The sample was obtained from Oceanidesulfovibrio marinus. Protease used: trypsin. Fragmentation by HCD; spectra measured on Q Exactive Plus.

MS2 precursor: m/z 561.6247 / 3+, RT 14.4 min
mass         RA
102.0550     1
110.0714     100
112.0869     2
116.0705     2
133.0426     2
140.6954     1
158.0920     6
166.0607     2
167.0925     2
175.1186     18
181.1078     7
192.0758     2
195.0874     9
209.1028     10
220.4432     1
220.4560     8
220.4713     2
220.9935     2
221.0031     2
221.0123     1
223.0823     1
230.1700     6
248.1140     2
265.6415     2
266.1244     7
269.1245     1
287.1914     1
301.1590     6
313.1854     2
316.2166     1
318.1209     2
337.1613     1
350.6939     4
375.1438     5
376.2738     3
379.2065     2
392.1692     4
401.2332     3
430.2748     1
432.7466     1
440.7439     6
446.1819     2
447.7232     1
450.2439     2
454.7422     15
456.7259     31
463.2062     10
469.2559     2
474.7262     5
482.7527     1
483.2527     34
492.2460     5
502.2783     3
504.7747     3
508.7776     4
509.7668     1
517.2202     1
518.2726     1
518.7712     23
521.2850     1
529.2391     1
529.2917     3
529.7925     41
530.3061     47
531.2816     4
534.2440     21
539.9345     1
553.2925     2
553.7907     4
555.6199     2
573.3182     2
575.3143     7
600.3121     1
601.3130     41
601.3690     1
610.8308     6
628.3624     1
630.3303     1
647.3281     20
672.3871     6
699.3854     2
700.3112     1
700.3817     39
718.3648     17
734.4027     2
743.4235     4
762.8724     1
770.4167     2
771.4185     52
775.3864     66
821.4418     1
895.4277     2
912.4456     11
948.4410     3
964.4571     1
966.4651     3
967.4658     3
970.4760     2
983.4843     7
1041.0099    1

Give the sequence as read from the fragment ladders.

The precursor, m/z 561.6247 with charge state 3+, has neutral mass 1681.852 Da.

y series (read from the C-terminus; start 19.018, water plus a proton):
y1 175.1186: +156.1008 = R
y3 392.1692: +217.0506 = possibly C(+57.02) + G (order not shown)
y4 463.2062: +71.0370 = A
y5 534.2440: +71.0378 = A
y6 647.3281: +113.0841 = L/I
y7 718.3648: +71.0367 = A
y8 775.3864: +57.0216 = G
y9 912.4456: +137.0592 = H
y10 983.4843: +71.0387 = A
Difference between MH+ and the last y ion: 699.38 = a gap, left open

Here is the b series, read from the N-terminus and starting from a proton (1.007):
b1 287.1914: +286.1841 = G with the terminal +229.16
b2 401.2332: +114.0418 = N
b4 601.3130: +200.0798 = possibly A + E (order not shown)
b5 700.3817: +99.0687 = V
b6 771.4185: +71.0368 = A

From these steps alone: (+229.16)-GN<200.0798>VAHGALAA<217.0506>R. L stands for leucine or isoleucine, which have the same mass.

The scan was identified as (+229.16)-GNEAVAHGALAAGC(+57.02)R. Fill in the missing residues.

200.0798 Da is EA, whose residues add up to 200.080.
217.0506 Da is GC(+57.02), whose residues add up to 217.052.
Whole peptide: calculated 1681.852 Da, measured 1681.852.

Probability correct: 0.99
Fragment annotation: 175.1186 [y1 +R]; 392.1692 [y3 +GC(+57.02)]; 463.2062 [y4 +A]; 534.2440 [y5 +A]; 647.3281 [y6 +L]; 718.3648 [y7 +A]; 775.3864 [y8 +G]; 912.4456 [y9 +H]; 456.7259 [y9 2+]; 983.4843 [y10 +A]; 492.2460 [y10 2+]; 287.1914 [b1 +(+229.16)-G]; 401.2332 [b2 +N]; 601.3130 [b4 +EA]; 700.3817 [b5 +V]; 771.4185 [b6 +A]; 454.7422 [b7 2+ +H]; 483.2527 [b8 2+ +G]; 518.7712 [b9 2+ +A]; 575.3143 [b10 2+ +L]; 610.8308 [b11 2+ +A]; 158.0920 [y1-NH3]; 318.1209 [y2-NH3]; 375.1438 [y3-NH3]; 446.1819 [y4-NH3]; 517.2202 [y5-NH3]; 509.7668 [b9-H2O 2+]; 502.2783 [a3]; 573.3182 [a4]; 672.3871 [a5]; 743.4235 [a6]; 555.6199 [precursor-H2O 3+]; 167.0925 [internal HG-CO]; 181.1078 [internal AH-CO]; 195.0874 [internal HG]; 209.1028 [internal AH]; 266.1244 [internal AHG]; 313.1854 [internal GALA]; 337.1613 [internal AHGA]; 379.2065 [internal AVAH]; 102.0550 [imm. E]; 110.0714 [imm. H]; 112.0869 [imm. R-NH3]; 133.0426 [imm. C(cam)]; 230.1700 [intact tag]